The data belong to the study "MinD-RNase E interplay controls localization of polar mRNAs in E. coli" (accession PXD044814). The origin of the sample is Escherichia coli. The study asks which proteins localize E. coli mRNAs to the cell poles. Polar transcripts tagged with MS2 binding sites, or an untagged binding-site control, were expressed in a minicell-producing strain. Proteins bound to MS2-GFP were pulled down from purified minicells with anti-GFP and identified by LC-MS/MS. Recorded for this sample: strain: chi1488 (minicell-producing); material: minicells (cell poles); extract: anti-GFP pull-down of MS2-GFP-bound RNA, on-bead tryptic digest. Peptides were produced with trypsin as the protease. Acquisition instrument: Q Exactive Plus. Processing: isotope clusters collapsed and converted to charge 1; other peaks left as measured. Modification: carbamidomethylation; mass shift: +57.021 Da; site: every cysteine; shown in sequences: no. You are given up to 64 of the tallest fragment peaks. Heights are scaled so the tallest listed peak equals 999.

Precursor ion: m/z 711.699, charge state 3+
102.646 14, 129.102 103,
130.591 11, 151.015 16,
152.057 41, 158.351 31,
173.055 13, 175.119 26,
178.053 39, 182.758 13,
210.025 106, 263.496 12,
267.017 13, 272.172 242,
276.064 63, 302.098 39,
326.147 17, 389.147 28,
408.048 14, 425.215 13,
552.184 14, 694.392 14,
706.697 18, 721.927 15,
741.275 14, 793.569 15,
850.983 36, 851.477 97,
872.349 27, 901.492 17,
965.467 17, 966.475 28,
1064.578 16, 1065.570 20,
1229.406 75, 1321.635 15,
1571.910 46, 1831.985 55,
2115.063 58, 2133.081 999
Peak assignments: 173.055 b2+, 175.119 y1+, 302.098 b3+, 721.927 y12++, 850.983 y14++, 1571.910 y13+, 1831.985 y15+, 2133.081 precursor+
Plausible peptides:
* DGEMEESKQQLIDKLLTR - good, 90%
PTMs: none; Formula: C89H153N25O33S; Calculated monoisotopic mass: 2132.0783 Da; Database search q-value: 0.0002; Protein: ATP phosphoribosyltransferase (hisG, Q8X8T4); Observed mass: 2132.075 Da; Stretches of unproven order: D1-G2, S7-T17